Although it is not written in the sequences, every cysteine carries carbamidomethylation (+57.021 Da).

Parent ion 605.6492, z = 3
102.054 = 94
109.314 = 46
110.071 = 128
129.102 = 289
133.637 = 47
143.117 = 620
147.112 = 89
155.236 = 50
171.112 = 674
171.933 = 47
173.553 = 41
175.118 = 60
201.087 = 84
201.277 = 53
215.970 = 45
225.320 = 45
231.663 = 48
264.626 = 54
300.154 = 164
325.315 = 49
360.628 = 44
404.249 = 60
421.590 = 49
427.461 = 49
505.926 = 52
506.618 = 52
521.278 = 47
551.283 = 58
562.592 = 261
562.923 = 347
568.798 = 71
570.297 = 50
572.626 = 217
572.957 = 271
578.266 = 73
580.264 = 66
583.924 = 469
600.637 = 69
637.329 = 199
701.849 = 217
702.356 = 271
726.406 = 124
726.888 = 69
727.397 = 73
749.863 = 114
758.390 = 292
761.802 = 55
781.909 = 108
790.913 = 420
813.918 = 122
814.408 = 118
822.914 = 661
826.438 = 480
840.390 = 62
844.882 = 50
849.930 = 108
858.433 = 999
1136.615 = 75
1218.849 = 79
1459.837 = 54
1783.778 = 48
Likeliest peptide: VAEIEHAEKEKM[+15.9949]KEK
Assignment confidence: 0.99
Modified residues: oxidation on M12
Molecular formula: C77H131N21O27S
Monoisotopic mass: 1813.9244 Da
Precursor error: +0.8 ppm
Taxon: Homo sapiens
Assignments: 102.05 -> immonium E, 110.07 -> immonium H, 129.10 -> y1-H2O, 143.12 -> a2, 147.11 -> y1, 171.11 -> b2, 201.09 -> int AE, 300.15 -> b3, 404.25 -> y3, 551.28 -> y4, 568.80 -> y9²⁺, 572.63 -> y14³⁺, 572.96 -> y14³⁺ isotope, 637.33 -> y10²⁺, 701.85 -> y11²⁺, 702.36 -> y11²⁺ isotope, 758.39 -> y12²⁺, 790.91 -> y13-CH4SO²⁺, 814.41 -> y13-NH3²⁺, 822.91 -> y13²⁺, 826.44 -> y14-CH4SO²⁺, 858.43 -> y14²⁺

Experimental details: The sample was obtained from Homo sapiens. The digest was prepared with trypsin. Ions fragmented via HCD.